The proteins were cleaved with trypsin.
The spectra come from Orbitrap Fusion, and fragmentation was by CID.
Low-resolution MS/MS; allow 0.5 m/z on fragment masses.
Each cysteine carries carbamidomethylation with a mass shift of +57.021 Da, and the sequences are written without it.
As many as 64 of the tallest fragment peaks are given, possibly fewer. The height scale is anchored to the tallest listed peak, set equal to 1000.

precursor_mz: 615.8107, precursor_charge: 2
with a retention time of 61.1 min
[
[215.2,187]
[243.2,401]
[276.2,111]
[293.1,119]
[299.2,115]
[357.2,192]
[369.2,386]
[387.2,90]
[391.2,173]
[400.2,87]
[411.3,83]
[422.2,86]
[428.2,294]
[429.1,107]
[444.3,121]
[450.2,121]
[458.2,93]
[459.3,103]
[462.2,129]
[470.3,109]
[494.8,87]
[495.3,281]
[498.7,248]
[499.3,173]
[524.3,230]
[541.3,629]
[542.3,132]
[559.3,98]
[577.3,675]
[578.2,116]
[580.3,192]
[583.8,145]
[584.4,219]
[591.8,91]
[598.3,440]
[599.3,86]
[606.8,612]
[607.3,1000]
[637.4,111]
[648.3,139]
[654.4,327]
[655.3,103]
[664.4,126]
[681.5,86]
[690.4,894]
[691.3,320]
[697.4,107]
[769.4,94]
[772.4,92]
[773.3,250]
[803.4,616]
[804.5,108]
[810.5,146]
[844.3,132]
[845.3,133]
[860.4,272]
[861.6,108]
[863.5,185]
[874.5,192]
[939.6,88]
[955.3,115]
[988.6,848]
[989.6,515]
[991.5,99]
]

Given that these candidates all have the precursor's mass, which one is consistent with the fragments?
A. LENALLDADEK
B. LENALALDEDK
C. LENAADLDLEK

A. Matched b and y ions: 17 for A, 11 for B and 11 for C.

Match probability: 99%
Peaks accounted for:
215.2,a2
243.2,b2
276.2,y2
357.2,b3
391.2,y3
400.2,a4
411.3,b4-17
428.2,b4
429.1,b4 isotope
444.3,y4-18
462.2,y4
494.8,y9^2+
524.3,b5-17
541.3,b5
542.3,b5 isotope
559.3,y5-18 or y10^2+
577.3,y5
578.2,y5 isotope
606.8,precursor-18^2+
637.4,b6-17
654.4,b6
655.3,b6 isotope
690.4,y6
691.3,y6 isotope
769.4,b7
803.4,y7
804.5,y7 isotope
874.5,y8
988.6,y9
989.6,y9 isotope